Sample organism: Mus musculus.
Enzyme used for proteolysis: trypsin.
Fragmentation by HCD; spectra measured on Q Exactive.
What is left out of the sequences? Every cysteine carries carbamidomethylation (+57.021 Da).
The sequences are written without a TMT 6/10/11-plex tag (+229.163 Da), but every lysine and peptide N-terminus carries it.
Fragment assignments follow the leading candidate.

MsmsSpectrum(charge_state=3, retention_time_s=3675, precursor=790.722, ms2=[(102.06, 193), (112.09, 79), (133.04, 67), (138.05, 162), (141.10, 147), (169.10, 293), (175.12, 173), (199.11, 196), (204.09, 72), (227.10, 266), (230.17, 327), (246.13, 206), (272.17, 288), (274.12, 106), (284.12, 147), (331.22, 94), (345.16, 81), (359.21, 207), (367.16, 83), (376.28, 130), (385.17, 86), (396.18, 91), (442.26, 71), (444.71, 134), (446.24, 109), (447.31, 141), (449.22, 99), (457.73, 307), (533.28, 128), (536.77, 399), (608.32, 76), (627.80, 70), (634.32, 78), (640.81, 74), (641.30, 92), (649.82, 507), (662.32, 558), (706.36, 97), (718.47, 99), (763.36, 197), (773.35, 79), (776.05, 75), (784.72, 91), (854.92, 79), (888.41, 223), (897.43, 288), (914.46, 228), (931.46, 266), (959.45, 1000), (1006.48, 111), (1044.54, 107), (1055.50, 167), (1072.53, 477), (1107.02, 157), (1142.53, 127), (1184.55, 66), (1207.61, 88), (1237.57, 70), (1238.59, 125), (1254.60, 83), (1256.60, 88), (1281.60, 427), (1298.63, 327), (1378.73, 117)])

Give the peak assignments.
175.12 is y1, 272.17 is y2, 914.46 is y7, 457.73 is y7 2+, 536.77 is y9 2+, 649.82 is y11 2+, 706.36 is y12 2+, 854.92 is y15 2+, 1006.48 is y18 2+, 359.21 is b1, 446.24 is b2, 533.28 is b3, 662.32 is b4, 888.41 is b6, 959.45 is b7, 1072.53 is b8, 1298.63 is b10, 897.43 is y7-NH3, 449.22 is y7-NH3 2+, 1055.50 is y9-NH3, 1184.55 is y10-NH3, 1281.60 is y11-NH3, 640.81 is y11-H2O 2+, 641.30 is y11-NH3 2+, 773.35 is b5-H2O, 331.22 is a1, 634.32 is a4, 931.46 is a7, 1044.54 is a8, 784.72 is precursor-H2O 3+, 141.10 is internal PA-CO, 169.10 is internal PA, 199.11 is internal TP, 227.10 is internal EP, 284.12 is internal PEG, 385.17 is internal PEGT, 102.06 is E immonium, 112.09 is R-NH3 immonium, 133.04 is C(cam) immonium, 230.17 is intact tag

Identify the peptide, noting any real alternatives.
ESSEEPALPEGTPTCQRPR - very high, 99%

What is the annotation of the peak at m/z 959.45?
You are looking at b7 at m/z 959.45, which corresponds to the first 7 residues (ESSEEPA), charge 1+.

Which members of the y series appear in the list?
y1, y2, y7, y9, y11, y12, y15 and y18.

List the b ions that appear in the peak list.
b1, b2, b3, b4, b6, b7, b8 and b10.

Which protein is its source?
Rho GTPase-activating protein 29 (Arhgap29, Q8CGF1), residues 1230 to 1248.